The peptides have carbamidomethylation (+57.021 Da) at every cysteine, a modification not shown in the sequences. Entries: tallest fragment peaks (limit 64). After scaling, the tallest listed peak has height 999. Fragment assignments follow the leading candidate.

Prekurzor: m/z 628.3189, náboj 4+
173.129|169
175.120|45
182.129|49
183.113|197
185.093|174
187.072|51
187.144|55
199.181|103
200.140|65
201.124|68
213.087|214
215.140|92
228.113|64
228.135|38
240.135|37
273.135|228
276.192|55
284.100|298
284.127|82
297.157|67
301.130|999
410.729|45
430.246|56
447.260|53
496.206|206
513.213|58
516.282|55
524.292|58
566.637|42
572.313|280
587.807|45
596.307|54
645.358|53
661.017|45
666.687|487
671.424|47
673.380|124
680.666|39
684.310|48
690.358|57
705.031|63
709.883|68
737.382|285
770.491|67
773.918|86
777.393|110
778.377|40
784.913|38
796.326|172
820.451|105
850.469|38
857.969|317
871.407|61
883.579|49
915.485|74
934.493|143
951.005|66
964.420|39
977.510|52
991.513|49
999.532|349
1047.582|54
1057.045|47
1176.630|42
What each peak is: 430.25 y3, 673.38 y5, 820.45 y6, 410.73 y6++, 934.49 y7, 1047.58 y8, 524.29 y8++, 1176.63 y9, 645.36 y10++, 709.88 y11++, 773.92 y12++, 516.28 y12+++, 857.97 y14++, 572.31 y14+++, 915.49 y15++, 951.01 y16++, 999.53 y17++, 666.69 y17+++, 1057.05 y18++, 705.03 y18+++, 737.38 y19+++, 301.13 b2, 513.21 b4, 796.33 b7, 964.42 b9, 273.14 a2, 185.09 int. PD-CO, 187.07 int. AD, 200.14 int. AK, 213.09 int. PD, 228.14 int. LN, 284.13 int. DPA, 496.21 int. PDPAD
Peptide call: YHPDPADPAKELELNFSRPWK
P(correct): 99%
PTMs: none | Molecular formula: C116H168N30O33 | Calculated mass: 2509.2390 Da | Error: +3.0 ppm | Backbone bonds with an ion: 15 of 20 | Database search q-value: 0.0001 | Organism: Saccharomyces cerevisiae | Precursor neutral mass: 2509.246 Da

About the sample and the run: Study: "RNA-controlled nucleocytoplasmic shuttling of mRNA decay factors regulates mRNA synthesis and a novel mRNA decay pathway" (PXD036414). Sample origin: Saccharomyces cerevisiae. FLAG-tagged Xrn1 interactome affinity purified from yeast, separated by SDS-PAGE, in-gel trypsin digestion, LC-MS/MS on Q Exactive. Conditions of this sample: treatment: anti-FLAG pull-down (bait Xrn1-FLAG); extract: SDS-PAGE in-gel tryptic digest. The proteins had been digested by trypsin. Mass spectrometer: Q Exactive. Fragmentation method: HCD.